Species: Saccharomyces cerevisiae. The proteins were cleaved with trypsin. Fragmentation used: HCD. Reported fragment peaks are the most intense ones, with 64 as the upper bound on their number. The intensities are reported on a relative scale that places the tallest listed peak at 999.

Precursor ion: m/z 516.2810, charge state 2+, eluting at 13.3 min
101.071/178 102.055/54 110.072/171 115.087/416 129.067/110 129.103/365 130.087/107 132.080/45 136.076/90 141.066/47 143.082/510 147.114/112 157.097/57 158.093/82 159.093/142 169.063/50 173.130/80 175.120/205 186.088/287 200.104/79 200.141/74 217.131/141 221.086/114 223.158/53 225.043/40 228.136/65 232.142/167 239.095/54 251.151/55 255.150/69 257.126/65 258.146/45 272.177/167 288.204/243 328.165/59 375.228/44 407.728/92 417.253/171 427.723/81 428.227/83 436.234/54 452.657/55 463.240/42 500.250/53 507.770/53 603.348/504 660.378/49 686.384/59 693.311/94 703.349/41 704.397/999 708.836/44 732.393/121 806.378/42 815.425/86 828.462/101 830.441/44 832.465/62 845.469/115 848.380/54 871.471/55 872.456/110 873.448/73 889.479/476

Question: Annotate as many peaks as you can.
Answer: {"175.120": "y1", "288.204": "y2", "417.253": "y3", "603.348": "y5", "704.397": "y6", "832.465": "y7", "889.479": "y8", "143.082": "b2", "200.104": "b3", "328.165": "b4", "158.093": "y1-NH3", "686.384": "y6-H2O", "815.425": "y7-NH3", "407.728": "y7-H2O²⁺", "871.471": "y8-H2O", "872.456": "y8-NH3", "436.234": "y8-H2O²⁺", "115.087": "a2", "507.770": "precursor-NH3²⁺", "129.067": "int AG", "186.088": "int GQ", "257.126": "int AGQ", "101.071": "imm Q", "102.055": "imm E"}

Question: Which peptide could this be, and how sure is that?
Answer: AAGQTSVEIR, near certain, 99%

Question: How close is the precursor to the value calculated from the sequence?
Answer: m/z calculated: 516.2776. Resulting error: +6.5 ppm.

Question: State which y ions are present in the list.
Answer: y1, y2, y3, y5, y6, y7 and y8.

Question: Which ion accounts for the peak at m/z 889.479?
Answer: The ion observed at m/z 889.479 is y8. It represents the last 8 residues (GQTSVEIR), charge 1+.

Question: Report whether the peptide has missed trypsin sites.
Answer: Zero.